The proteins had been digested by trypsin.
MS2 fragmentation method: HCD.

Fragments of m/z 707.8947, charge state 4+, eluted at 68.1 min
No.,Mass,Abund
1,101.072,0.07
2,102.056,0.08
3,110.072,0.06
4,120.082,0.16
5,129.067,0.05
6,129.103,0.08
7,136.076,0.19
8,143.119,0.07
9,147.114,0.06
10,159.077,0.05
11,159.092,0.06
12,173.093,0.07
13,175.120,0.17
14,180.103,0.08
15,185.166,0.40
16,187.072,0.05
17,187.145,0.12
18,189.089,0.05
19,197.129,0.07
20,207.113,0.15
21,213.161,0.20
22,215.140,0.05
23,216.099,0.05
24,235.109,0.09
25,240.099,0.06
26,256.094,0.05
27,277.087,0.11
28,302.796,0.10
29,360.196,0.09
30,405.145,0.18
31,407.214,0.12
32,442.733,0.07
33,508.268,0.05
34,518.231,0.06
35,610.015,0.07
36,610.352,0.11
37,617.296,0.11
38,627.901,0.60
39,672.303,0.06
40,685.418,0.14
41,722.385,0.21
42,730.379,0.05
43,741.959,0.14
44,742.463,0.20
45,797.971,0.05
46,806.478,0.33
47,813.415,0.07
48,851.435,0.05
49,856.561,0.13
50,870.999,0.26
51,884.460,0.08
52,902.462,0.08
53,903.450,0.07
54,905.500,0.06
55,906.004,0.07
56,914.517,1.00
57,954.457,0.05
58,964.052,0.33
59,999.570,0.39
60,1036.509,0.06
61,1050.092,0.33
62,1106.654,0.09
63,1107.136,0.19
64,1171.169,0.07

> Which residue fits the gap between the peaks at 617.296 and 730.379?
Spacing 113.083 -> leucine or isoleucine (L/I), residue mass 113.084.

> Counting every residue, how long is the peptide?
A total of 24 residues.

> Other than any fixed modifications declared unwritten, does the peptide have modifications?
The answer is yes: oxidation on M3.

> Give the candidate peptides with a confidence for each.
VLM[Oxidation]EQLTAVSEELDVRKEEVLILR, near certain, 99%

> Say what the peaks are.
175.120: y1 +R | 627.901: y10^2 | 685.418: y11^2 +D | 741.959: y12^2 +L | 806.478: y13^2 +E | 870.999: y14^2 +E | 914.517: y15^2 +S | 610.015: y15^3 | 964.052: y16^2 +V | 999.570: y17^2 +A | 1050.092: y18^2 +T | 213.161: b2 +VL | 360.196: b3 +M[Oxidation] | 617.296: b5 +EQ | 730.379: b6 +L | 902.462: b8 +TA | 797.971: y13-17^2 | 906.004: y15-17^2 | 813.415: b7-18 | 884.460: b8-18 | 185.166: a2 | 173.093: TA internal | 187.145: LT-28 internal | 197.129: LT-18 internal | 215.140: LT internal | 277.087: M[Oxidation]E internal | 405.145: M[Oxidation]EQ internal | 518.231: LM[Oxidation]EQ internal | 101.072: Imm-Q | 102.056: Imm-E | 610.352: y15^3 M+1 | 742.463: y12^2 M+1